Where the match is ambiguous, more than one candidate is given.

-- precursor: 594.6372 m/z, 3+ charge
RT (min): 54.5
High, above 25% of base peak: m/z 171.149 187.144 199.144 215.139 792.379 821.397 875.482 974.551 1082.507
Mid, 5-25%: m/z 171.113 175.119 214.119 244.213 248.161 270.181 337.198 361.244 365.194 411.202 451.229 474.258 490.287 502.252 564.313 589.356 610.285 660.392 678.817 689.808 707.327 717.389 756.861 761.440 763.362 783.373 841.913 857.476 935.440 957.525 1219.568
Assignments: 175.12 y1, 451.23 y3, 564.31 y4, 821.40 y6, 411.20 y6++, 935.44 y7, 1082.51 y8, 1219.57 y9, 610.29 y9++, 678.82 y10++, 707.33 y11++, 756.86 y12++, 792.38 y13++, 841.91 y14++, 199.14 b2, 270.18 b3, 783.37 y13-H2O++, 171.15 a2, 171.11 internal-VA, 365.19 internal-AVGH
Putative peptide: VVAVGHHFNPC[+57.0215]LFER
Assignment confidence: 99%
Modifications: carbamidomethylation on C11
Formula: C81H120N24O20S
Monoisotopic mass: 1780.8831 Da
Error: +3.7 ppm
Share of listed intensity explained: 47%
Cleavages seen: 12 of 14
Observed mass: 1780.890 Da

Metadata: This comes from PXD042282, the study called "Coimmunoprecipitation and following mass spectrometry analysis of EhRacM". The biological material was derived from Entamoeba histolytica HM-1:IMSS. Conditions of this sample: strain: HM-1:IMSS; material: trophozoites; genotype: empty vector (pEhEx-HA mock); treatment: DSP crosslinking; medium: BIS medium; extract: anti-HA co-immunoprecipitation eluate. Digested with trypsin. Data acquired on Orbitrap Fusion Lumos.